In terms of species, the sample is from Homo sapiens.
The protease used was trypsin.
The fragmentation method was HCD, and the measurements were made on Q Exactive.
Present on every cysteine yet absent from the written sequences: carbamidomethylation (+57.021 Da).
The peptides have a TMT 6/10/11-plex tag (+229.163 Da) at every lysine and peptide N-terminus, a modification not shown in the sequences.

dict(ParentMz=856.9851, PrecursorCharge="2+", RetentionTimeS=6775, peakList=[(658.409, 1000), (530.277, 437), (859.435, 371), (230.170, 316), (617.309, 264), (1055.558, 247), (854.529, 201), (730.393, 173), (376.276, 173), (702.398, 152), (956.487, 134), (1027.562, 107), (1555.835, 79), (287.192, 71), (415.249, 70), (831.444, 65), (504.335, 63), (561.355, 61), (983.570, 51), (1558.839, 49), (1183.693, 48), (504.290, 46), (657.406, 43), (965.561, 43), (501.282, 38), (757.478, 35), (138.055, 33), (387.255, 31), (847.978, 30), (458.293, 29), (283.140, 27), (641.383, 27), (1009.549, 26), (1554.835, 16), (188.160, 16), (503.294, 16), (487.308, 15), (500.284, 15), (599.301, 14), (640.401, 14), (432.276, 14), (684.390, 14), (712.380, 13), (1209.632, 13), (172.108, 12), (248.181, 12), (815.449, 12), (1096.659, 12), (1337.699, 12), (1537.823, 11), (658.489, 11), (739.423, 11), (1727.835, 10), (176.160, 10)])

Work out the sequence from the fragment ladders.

The precursor's neutral mass is 1711.956 Da, given m/z 856.9851 and charge 2+.

Series: y; read from: C-terminus; start: water plus a proton (19.018):
y1 376.276: +357.258 = K(+229.16)
y2 504.335: +128.059 = Q
y3 561.355: +57.020 = G
y4 658.409: +97.054 = P
y5 757.478: +99.069 = V
y6 854.529: +97.051 = P
y7 983.570: +129.041 = E
y8 1096.659: +113.089 = L/I
y9 1183.693: +87.034 = S
Intact peptide (MH+) less the final y ion: 529.27 = a gap that may be H + Y, or N + W, after taking off the terminal +229.16 (this step gives no order)

b series, reading in from the N-terminus, initial value a proton (1.007):
b1 287.192: +286.185 = G with the terminal +229.16
b2 415.249: +128.057 = Q
b3 530.277: +115.028 = D
b4 617.309: +87.032 = S
b5 730.393: +113.084 = L/I
b6 859.435: +129.042 = E
b7 956.487: +97.052 = P
b8 1055.558: +99.071 = V
b10 1209.632: +154.074 = a gap that may be G + P (this step gives no order)
b11 1337.699: +128.067 = Q
Step from the last b ion to MH+ less water: 357.25 = K(+229.16)

The assignment is GQDSIEPVPGQK, and calculation gives its mass as 1711.951 Da. Caveat: nothing in these steps tells L from I.

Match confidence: high, 99%
Fragment annotation: y1 (376.28) | y2 (504.34) | y3 (561.36) | y4 (658.41) | y5 (757.48) | y6 (854.53) | y7 (983.57) | y8 (1096.66) | y9 (1183.69) | b1 (287.19) | b2 (415.25) | b3 (530.28) | b4 (617.31) | b5 (730.39) | b6 (859.44) | b7 (956.49) | b8 (1055.56) | b10 (1209.63) | b11 (1337.70) | y2-NH3 (487.31) | y4-H2O (640.40) | y4-NH3 (641.38) | y7-H2O (965.56) | b4-H2O (599.30) | b5-H2O (712.38) | a2 (387.26) | a5 (702.40) | a6 (831.44) | a8 (1027.56) | precursor-H2O++ (847.98) | internal-PGQ (283.14) | whole tag (230.17)